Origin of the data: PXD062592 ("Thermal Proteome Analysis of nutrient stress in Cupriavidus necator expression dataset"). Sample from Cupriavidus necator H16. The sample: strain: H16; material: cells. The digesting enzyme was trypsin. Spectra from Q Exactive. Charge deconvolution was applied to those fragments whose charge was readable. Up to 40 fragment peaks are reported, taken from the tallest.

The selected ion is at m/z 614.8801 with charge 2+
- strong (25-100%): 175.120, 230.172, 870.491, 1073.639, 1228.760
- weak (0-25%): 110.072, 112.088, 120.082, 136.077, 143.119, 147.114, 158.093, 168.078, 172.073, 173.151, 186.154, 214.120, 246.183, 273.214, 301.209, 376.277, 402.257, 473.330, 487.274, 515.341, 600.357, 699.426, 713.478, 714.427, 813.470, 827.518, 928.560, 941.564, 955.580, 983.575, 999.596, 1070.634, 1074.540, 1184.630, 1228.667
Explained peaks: [(175.120, "y1"), (714.427, "y6"), (928.560, "y8"), (301.209, "b1"), (402.257, "b2"), (515.341, "b3"), (713.478, "b5"), (827.518, "b6"), (941.564, "b7"), (158.093, "y1-NH3"), (273.214, "a1"), (1228.760, "precursor"), (112.088, "Imm-R-NH3"), (230.172, "whole tag")]
Proposed peptides:
#1 (tmt)-ATLVVNNIR	90%
#2 (tmt)-ATLVVNNLR	10%
The I/L forms fit the peaks equally well.
Modified residues: a TMT 6/10/11-plex tag on the N-terminus; Formula: C51[13C]4H98N15[15N]O15; Precursor error: -3.7 ppm; Backbone bonds with an ion: 7 of 8; Neutral mass: 1227.746 Da; Order taken from the database: none